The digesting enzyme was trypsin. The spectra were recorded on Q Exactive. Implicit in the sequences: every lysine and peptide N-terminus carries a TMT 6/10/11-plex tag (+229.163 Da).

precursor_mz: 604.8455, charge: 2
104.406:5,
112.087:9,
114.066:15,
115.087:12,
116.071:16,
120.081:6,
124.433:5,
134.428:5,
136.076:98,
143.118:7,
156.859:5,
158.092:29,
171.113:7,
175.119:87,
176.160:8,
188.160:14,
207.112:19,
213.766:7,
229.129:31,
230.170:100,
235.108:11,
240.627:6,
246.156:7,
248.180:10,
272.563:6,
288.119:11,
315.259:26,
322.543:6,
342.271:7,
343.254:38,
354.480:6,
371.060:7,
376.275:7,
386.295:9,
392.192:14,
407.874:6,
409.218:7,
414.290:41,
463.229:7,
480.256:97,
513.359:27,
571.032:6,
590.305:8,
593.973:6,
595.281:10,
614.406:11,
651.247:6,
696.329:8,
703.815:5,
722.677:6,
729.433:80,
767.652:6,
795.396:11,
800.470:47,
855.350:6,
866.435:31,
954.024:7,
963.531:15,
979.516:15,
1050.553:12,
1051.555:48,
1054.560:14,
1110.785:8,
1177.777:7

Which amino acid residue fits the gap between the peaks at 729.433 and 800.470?
For a gap of 71.037, the match is alanine (A), with residue mass 71.037.

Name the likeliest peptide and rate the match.
1. LAVTDAYAR - secure

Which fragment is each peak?
175.119 [y1], 246.156 [y2], 409.218 [y3], 480.256 [y4], 595.281 [y5], 696.329 [y6], 795.396 [y7], 866.435 [y8], 343.254 [b1], 414.290 [b2], 513.359 [b3], 614.406 [b4], 729.433 [b5], 800.470 [b6], 963.531 [b7], 158.092 [y1-NH3], 229.129 [y2-NH3], 392.192 [y3-NH3], 463.229 [y4-NH3], 315.259 [a1], 386.295 [a2], 143.118 [int. AV-CO], 171.113 [int. AV], 207.112 [int. AY-CO], 235.108 [int. AY], 288.119 [int. TDA], 112.087 [immonium R-NH3], 136.076 [immonium Y], 230.170 [tag ion]